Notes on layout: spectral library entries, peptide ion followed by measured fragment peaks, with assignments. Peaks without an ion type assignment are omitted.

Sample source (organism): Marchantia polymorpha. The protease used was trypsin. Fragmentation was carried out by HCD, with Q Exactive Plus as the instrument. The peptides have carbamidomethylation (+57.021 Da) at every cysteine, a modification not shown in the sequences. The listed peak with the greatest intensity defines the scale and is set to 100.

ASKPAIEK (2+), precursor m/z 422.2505
(102.055 4) (immonium E)
(129.102 100) (y1-H2O)
(130.086 12) (y1-NH3)
(131.082 7) (a2)
(147.113 23) (y1)
(159.076 5) (b2)
(258.145 8) (y2-H2O)
(276.156 7) (y2)
(282.181 7) (PAI internal)
(334.702 4) (y6-NH3++)
(343.217 8) (y6++)
(386.732 7) (y7++)
(389.243 5) (y3)
(411.224 9) (PAIE internal)
(460.278 3) (y4)
(539.320 4) (y5-H2O)
(557.329 57) (y5)
(685.422 8) (y6)
(772.458 3) (y7)
Match confidence: 0.99

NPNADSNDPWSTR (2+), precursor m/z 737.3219
(158.092 6) (y1-NH3)
(175.119 11) (y1)
(184.108 9) (a2)
(186.087 7) (NA internal)
(195.076 13) (b2-NH3)
(212.102 37) (b2)
(276.166 8) (y2)
(283.139 6) (PNA internal)
(308.134 5) (b3-H2O)
(309.119 19) (b3-NH3)
(326.146 10) (b3)
(363.197 15) (y3)
(380.156 6) (b4-NH3)
(397.182 6) (b4)
(398.167 5) (PNAD internal)
(549.273 4) (y4)
(646.330 100) (y5)
(671.294 5) (y12-H2O++)
(671.786 10) (y12-NH3++)
(680.299 34) (y12++)
(728.316 5) (prec-H2O++)
(728.809 15) (prec-NH3++)
(761.356 12) (y6)
(875.400 11) (y7)
(962.432 26) (y8)
(1077.458 41) (y9)
(1148.495 39) (y10)
(1262.537 16) (y11)
Match confidence: 0.99